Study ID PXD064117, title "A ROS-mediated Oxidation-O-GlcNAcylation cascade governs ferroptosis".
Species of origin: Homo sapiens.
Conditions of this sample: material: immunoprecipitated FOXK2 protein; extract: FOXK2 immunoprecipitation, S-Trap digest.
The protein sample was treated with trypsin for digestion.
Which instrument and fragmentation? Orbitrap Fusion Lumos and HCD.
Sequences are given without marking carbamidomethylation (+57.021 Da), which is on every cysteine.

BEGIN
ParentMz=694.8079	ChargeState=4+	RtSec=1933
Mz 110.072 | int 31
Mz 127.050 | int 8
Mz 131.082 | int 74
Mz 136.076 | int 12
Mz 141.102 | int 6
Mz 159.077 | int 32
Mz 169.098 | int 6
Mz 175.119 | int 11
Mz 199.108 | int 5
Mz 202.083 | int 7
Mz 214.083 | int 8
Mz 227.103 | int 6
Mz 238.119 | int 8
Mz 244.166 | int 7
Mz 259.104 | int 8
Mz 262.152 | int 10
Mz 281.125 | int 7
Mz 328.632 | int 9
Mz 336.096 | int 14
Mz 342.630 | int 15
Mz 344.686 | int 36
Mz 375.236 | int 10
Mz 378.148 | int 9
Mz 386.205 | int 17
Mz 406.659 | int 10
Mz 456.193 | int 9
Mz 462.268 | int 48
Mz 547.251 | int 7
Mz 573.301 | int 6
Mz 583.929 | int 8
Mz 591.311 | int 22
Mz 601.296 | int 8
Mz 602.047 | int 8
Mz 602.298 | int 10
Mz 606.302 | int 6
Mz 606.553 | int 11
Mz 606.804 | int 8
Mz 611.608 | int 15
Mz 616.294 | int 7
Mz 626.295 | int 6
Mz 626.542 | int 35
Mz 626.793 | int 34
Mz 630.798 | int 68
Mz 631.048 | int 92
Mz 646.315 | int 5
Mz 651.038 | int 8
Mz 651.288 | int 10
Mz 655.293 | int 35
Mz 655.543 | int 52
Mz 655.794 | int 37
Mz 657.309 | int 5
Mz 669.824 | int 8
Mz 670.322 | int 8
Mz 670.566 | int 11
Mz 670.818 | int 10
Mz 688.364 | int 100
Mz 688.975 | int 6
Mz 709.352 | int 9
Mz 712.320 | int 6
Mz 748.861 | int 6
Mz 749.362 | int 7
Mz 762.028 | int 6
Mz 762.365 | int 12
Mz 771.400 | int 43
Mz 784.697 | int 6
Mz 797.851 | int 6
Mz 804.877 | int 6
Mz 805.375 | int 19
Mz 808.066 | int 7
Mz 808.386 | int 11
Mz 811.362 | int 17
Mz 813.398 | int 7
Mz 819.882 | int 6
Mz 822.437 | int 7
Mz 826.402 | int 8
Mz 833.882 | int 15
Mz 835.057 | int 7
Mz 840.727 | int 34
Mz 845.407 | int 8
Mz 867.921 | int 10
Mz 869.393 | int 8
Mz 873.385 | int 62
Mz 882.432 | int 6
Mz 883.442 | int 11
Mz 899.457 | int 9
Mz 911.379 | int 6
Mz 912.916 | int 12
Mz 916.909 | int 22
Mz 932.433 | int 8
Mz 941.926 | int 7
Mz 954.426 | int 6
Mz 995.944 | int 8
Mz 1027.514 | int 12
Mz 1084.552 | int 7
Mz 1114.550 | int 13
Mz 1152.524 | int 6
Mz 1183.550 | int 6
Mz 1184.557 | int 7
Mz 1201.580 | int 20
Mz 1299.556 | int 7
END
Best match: SAPAS[+79.9663]PNHAGVLSAHSSGAQT[+79.9663]PESLSR
Conf.: 0.60
Competing matches: anything else, probability 0.40
Measured neutral mass: 2775.202 Da
Ion assignments: 175.119 -> y1; 262.152 -> y2; 375.236 -> y3; 462.268 -> y4; 591.311 -> y5; 688.364 -> y6; 344.686 -> y6++; 1299.556 -> y12; 797.851 -> y15++; 932.433 -> y18++; 873.385 -> y25+++; 655.293 -> y25++++; 159.077 -> b2; 954.426 -> b20++; 573.301 -> y5-H2O; 771.400 -> y7-H3PO4; 386.205 -> y7-H3PO4++; 899.457 -> y8-H3PO4; 1027.514 -> y10-H3PO4; 1114.550 -> y11-H3PO4; 1201.580 -> y12-H3PO4; 601.296 -> y12-H3PO4++; 669.824 -> y13-H3PO4++; 748.861 -> y15-H3PO4++; 883.442 -> y18-H3PO4++; 238.119 -> b3-H2O; 1084.552 -> b12-H3PO4; 995.944 -> b21-H3PO4++; 131.082 -> a2; 670.322 -> prec-H3PO4++++; 141.102 -> int(AP-CO); 169.098 -> int(AP); 199.108 -> int(PE-CO); 227.103 -> int(PE); 336.096 -> int(PAS[+79.9663]); 110.072 -> immonium H; 655.543 -> y25++++ isotope; 655.794 -> y25++++ 2nd isotope; 749.362 -> y15-H3PO4++ isotope